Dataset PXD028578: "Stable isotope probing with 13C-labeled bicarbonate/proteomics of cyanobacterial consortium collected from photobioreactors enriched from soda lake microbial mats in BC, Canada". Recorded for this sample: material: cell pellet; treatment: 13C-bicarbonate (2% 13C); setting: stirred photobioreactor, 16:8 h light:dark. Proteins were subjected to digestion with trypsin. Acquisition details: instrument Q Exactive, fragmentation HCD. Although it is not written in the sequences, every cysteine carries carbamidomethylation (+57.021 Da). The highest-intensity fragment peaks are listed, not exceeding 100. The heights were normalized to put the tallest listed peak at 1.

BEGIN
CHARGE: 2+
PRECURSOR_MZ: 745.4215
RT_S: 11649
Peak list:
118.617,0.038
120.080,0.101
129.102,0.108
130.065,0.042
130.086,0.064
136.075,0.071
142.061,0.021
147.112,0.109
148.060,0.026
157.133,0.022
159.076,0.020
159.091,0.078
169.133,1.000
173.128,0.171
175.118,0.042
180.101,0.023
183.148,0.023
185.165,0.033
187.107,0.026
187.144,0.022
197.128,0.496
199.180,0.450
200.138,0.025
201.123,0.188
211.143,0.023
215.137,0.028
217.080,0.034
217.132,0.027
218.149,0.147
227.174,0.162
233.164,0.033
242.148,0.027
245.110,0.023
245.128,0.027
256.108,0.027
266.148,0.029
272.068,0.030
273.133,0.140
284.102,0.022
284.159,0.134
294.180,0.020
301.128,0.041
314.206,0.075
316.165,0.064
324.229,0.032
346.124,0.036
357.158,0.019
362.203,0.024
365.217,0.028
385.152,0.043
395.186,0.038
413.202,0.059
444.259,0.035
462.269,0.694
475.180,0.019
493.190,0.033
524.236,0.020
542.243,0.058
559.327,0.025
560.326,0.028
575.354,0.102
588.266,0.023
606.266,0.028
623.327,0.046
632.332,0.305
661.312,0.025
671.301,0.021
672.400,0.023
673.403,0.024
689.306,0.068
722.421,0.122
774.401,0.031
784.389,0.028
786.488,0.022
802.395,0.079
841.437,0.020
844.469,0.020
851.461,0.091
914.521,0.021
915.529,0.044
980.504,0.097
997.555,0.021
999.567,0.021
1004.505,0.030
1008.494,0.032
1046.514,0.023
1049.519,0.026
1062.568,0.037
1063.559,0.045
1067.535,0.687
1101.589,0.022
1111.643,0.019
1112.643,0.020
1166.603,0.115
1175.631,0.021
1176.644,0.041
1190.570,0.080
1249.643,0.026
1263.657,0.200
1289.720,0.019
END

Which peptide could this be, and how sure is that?
LLPVSEEFLPFAK (high, 99%)

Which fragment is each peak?
imm(F) at 120.08, y1-H2O at 129.10, y1-NH3 at 130.09, y1 at 147.11, internal PV-CO at 169.13, internal LP-CO at 183.15, internal VS at 187.11, internal PV at 197.13, a2 at 199.18, y2-H2O at 200.14, y2-NH3 at 201.12, internal LP at 211.14, internal SE at 217.08, internal PF-CO at 217.13, y2 at 218.15, b2 at 227.17, internal PF at 245.13, internal PVS-H2O at 266.15, internal PVS at 284.16, internal PFA at 316.17, b3 at 324.23, internal SEE at 346.12, y3 at 365.22, internal PVSE at 413.20, y4-H2O at 444.26, y4 at 462.27, internal SEEF at 493.19, internal PVSEE at 542.24, y5 at 575.35, y11-H2O(2+) at 623.33, y11(2+) at 632.33, internal PVSEEF at 689.31, y6 at 722.42, y7 at 851.46, y8 at 980.50, y9-H2O at 1049.52, y9 at 1067.54, y10 at 1166.60, y11 at 1263.66

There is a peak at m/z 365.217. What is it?
m/z 365.217 represents y3, namely the last 3 residues (FAK), charge 1+.

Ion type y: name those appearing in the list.
y1, y2, y3, y4, y5, y6, y7, y8, y9, y10 and y11.